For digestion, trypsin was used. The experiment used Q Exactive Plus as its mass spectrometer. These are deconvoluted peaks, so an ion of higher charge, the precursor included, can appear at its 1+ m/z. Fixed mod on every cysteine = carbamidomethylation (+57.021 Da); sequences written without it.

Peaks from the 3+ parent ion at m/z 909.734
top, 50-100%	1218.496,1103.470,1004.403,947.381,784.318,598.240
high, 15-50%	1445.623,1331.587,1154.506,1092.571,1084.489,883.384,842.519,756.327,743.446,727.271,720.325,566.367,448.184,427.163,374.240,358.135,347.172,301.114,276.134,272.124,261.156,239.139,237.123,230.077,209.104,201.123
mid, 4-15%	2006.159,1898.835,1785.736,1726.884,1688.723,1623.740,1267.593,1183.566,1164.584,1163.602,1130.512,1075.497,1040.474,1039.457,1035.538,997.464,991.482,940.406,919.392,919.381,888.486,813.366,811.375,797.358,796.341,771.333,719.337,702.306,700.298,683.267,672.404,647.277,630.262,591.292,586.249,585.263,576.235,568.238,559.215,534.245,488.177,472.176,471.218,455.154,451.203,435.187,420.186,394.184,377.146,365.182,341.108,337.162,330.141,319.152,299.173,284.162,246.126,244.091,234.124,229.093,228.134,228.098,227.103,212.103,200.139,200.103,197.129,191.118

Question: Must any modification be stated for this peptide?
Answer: Yes, it carries oxidation on M6.

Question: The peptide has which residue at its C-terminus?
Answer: Phenylalanine, F.

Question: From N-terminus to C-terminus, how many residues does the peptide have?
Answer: It contains 24 residues.

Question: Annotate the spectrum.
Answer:
237.123: y2 +AF
365.182: y3 +Q
209.104: b2 +HA
337.162: b3 +Q
394.184: b4 +G
451.203: b5 +G
598.240: b6 +M[Oxidation]
784.318: b7 +W
947.381: b8 +Y
1004.403: b9 +G
1103.470: b10 +V
1218.496: b11 +D
1331.587: b12 +I
1445.623: b13 +N
1688.723: b15 +NE
347.172: y3-H2O
319.152: b3-H2O
534.245: b6-CH4SO
720.325: b7-CH4SO
883.384: b8-CH4SO
940.406: b9-CH4SO
1154.506: b11-CH4SO
771.333: b14-H2O++
1785.736: b16-NH3
756.327: a7
919.392: a8
272.124: internal GVD
299.173: internal NIA
301.114: internal ADN
358.135: internal NNE
377.146: internal DNF
435.187: internal YGVD
448.184: internal ADNF
471.218: internal INNE
472.176: internal NNEN

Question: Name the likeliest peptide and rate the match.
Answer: HAQGGM[Oxidation]WYGVDINNENIADNFQAF (confidence 0.98)

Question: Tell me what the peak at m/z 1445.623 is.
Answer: It is b13 at m/z 1445.623: the first 13 residues (HAQGGMWYGVDIN), charge 1+.

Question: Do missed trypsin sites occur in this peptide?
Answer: It has none.